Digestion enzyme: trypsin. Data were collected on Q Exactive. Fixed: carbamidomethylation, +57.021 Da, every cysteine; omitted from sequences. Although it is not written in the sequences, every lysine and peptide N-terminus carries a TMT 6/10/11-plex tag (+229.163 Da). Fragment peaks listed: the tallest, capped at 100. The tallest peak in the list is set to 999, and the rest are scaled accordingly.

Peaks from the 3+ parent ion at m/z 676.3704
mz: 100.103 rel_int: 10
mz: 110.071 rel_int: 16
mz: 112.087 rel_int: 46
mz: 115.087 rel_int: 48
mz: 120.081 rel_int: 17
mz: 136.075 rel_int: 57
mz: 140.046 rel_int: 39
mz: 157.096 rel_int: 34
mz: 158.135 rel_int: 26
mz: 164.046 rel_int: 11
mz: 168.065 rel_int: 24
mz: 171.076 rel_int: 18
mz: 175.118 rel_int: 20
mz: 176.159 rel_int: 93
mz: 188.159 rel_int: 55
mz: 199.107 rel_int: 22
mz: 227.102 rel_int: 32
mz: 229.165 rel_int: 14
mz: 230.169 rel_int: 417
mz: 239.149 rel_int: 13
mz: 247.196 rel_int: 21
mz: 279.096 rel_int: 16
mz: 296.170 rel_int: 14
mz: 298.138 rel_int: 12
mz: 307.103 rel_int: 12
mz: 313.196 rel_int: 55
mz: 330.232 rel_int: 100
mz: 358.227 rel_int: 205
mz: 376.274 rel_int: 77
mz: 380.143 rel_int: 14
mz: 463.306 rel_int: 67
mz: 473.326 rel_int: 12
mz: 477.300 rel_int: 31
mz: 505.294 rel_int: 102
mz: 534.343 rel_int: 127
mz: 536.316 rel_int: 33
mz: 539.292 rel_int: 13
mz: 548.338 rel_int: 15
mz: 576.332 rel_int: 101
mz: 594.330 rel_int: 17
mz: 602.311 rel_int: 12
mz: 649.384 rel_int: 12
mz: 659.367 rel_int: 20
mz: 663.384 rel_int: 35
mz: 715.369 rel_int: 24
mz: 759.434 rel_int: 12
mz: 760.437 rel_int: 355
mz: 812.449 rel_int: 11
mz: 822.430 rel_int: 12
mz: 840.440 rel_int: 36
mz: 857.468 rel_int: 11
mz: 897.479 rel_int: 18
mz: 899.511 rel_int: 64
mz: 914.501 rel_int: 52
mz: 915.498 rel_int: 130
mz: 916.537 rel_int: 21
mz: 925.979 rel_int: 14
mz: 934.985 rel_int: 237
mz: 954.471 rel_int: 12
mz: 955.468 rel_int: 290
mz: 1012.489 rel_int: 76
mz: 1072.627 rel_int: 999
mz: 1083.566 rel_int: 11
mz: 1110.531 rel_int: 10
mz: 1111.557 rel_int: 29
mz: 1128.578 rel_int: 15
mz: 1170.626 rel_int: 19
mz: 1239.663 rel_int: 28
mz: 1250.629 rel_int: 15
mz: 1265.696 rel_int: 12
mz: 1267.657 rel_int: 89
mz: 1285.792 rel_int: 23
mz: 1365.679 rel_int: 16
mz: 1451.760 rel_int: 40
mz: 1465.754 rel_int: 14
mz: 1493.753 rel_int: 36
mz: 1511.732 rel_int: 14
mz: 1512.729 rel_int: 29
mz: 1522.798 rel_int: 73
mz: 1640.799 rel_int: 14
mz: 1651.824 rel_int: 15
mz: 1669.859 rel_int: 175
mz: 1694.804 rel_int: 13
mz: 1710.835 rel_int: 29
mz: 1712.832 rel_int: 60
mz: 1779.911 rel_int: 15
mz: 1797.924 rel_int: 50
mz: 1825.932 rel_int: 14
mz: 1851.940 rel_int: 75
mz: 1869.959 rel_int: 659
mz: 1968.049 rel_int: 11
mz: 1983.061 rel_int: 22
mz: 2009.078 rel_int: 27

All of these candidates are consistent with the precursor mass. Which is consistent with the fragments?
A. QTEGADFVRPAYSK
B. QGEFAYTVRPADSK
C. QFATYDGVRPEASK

C, sequence QFATYDGVRPEASK.

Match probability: 99%
Peak identities: 1072.627 is y8, 230.169 is intact tag, 760.437 is y5, 955.468 is b6, 358.227 is b1, 1669.859 is y13, 534.343 is y3, 505.294 is b2, 576.332 is b3, 330.232 is a1, 1267.657 is b9, 376.274 is y1, 1012.489 is b7, 1522.798 is y12, 463.306 is y2, 899.511 is y6-17, 136.075 is immonium Y, 313.196 is internal GVR, 112.087 is immonium R-17, 1451.760 is y11, 840.440 is b5, 1493.753 is b11, 663.384 is y4, 157.096 is internal GV, 227.102 is internal PE, 477.300 is a2, 1111.557 is b8, 1239.663 is a9, 199.107 is internal PE-28, 916.537 is y6, 659.367 is b4-18, 1170.626 is y9-17, 594.330 is y9(2+), 120.081 is immonium F, 279.096 is internal YD, 1250.629 is b9-17, 548.338 is a3, 1651.824 is b13, 1465.754 is a11, 380.143 is internal TYD, 298.138 is internal PEA, 822.430 is b5-18, 1083.566 is a8, 812.449 is a5